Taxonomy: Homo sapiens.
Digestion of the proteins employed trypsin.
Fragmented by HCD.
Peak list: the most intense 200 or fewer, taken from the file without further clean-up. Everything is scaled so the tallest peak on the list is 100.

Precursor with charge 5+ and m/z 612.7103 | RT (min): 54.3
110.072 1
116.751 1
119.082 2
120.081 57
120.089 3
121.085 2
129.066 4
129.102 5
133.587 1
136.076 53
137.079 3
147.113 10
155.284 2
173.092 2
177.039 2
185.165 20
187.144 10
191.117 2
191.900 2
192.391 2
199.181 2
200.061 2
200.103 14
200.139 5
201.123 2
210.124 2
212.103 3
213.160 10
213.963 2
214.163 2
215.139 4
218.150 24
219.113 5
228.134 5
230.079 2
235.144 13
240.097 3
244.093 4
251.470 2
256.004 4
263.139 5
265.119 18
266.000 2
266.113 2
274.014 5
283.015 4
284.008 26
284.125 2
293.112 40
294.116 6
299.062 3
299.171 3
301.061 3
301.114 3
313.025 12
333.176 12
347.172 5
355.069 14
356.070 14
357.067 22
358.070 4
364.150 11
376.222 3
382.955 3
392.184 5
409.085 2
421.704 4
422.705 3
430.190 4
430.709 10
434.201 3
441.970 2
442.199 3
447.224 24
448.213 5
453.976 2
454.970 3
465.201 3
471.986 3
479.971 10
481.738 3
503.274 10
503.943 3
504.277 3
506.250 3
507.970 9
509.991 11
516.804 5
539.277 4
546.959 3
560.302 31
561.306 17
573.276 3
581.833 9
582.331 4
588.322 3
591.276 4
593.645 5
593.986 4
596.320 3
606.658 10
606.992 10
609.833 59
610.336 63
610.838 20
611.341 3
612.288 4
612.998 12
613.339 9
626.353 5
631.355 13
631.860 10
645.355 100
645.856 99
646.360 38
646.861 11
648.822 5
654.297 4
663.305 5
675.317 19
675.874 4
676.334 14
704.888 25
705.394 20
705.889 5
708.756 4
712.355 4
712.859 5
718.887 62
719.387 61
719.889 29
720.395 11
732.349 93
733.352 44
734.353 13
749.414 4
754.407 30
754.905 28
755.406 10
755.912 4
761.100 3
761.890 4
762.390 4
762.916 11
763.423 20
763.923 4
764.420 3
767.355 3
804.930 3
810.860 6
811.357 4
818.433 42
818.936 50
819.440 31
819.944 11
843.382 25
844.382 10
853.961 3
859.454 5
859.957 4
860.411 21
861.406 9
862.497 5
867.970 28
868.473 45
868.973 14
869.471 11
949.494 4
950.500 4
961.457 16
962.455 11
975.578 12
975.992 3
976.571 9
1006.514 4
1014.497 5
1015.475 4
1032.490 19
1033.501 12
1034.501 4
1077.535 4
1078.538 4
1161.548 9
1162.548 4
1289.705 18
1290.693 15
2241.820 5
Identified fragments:
immonium H: 110.072
immonium F: 120.081
immonium F iso1: 121.085
int. GA: 129.066
y1-H2O: 129.102
immonium Y: 136.076
immonium Y iso1: 137.079
y1: 147.113
int. AT: 173.092
a2: 185.165
int. AF-CO: 191.117
int. AQ: 200.103
y2-H2O: 200.139
y2-NH3: 201.123
b2: 213.160
b2 iso1: 214.163
y2: 218.150
int. AF: 219.113
int. QV: 228.134
int. ND: 230.079
int. VY-CO: 235.144
int. GEG: 244.093
int. VY: 263.139
int. YE-CO: 265.119
int. YE: 293.112
int. YE iso1: 294.116
int. AQV: 299.171
int. QGD: 301.114
y3: 333.176
int. FAQ: 347.172
int. YEA: 364.150
b3: 376.222
int. VYE: 392.184
y8-H2O(2+): 421.704
y4-NH3: 430.190
y8(2+): 430.709
y4: 447.224
int. YEAT: 465.201
b14(3+): 503.274
b9(2+): 516.804
y5: 560.302
y5 iso1: 561.306
b11(2+): 609.833
b11(2+) iso1: 610.336
b11(2+) iso2: 610.838
b11(2+) iso3: 611.341
b12(2+): 645.355
b12(2+) iso1: 645.856
b12(2+) iso2: 646.360
b12(2+) iso3: 646.861
y12-NH3(2+): 654.297
b13(2+): 718.887
b13(2+) iso1: 719.387
b13(2+) iso2: 719.889
b13(2+) iso3: 720.395
y7: 732.349
y7 iso1: 733.352
y7 iso2: 734.353
b6: 749.414
b14(2+): 754.407
b14(2+) iso1: 754.905
b14(2+) iso2: 755.406
b14(2+) iso3: 755.912
y14-H2O(2+): 767.355
b15(2+): 818.433
b15(2+) iso1: 818.936
b15(2+) iso2: 819.440
b15(2+) iso3: 819.944
y8-NH3: 843.382
y8-NH3 iso1: 844.382
b16-NH3(2+): 859.454
b16-NH3(2+) iso1: 859.957
y8: 860.411
b7: 862.497
b16(2+): 867.970
b16(2+) iso1: 868.473
b16(2+) iso2: 868.973
b16(2+) iso3: 869.471
b17(2+): 949.494
y9: 961.457
y9 iso1: 962.455
b8: 975.578
y10-H2O: 1014.497
y10-NH3: 1015.475
y10: 1032.490
y10 iso1: 1033.501
y10 iso2: 1034.501
y11: 1161.548
y11 iso1: 1162.548
b12: 1289.705
Plausible peptides:
1) LVYVHHLLGEGAFAQVYEATQGDLNDAK at M+1 [fairly confident, 90%]
PTMs: none
Formula: C138H208N36O43
Calculated monoisotopic mass: 3057.5196 Da
Species: Homo sapiens
Stretches of unproven order: L1-V2, V4-H6, E10-G11, G22-D23